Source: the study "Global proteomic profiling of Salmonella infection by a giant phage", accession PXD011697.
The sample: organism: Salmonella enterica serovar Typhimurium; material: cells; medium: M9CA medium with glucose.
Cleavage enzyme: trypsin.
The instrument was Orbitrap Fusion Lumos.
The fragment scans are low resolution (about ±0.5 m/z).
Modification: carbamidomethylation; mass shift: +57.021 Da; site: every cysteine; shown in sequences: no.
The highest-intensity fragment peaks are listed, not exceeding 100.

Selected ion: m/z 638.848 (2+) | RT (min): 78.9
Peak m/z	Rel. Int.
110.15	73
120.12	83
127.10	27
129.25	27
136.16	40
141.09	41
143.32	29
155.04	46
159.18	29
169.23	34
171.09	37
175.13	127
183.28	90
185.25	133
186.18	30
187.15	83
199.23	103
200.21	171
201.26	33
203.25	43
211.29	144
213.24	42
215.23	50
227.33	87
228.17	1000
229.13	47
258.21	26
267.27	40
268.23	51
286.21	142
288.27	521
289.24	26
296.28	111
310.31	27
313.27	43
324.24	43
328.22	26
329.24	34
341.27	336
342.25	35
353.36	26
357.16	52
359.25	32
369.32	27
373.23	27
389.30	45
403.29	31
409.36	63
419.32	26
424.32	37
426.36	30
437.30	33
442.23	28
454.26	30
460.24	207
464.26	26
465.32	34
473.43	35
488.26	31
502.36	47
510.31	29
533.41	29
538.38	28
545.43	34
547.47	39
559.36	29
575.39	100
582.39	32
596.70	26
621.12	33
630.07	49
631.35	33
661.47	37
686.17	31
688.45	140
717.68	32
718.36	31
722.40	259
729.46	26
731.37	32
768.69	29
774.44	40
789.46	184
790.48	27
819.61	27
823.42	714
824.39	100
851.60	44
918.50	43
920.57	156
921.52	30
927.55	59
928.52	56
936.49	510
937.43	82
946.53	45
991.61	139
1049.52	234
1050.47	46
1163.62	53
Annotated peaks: y1 175.13, y2 288.27, y3 403.29, y4 460.24, y5 575.39, y6 722.40, y7 823.42, y8 936.49, y9 1049.52, y10 1163.62, b2 228.17, b3 341.27, b4 454.26, y4-18 442.23, y8-18 918.50, b3-17 324.24, b4-17 437.30, b5-17 538.38, a2 200.21, a3 313.27, a4 426.36, a7 789.46, imm. F 120.12, y7 isotope 824.39, y8 isotope 937.43, y9 isotope 1050.47
Proposed sequence: INILTFDGDIR
Assignment confidence: 99%
Intensity explained: 58%
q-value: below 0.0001
Neutral mass: 1275.681 Da
Order not shown by the fragments: none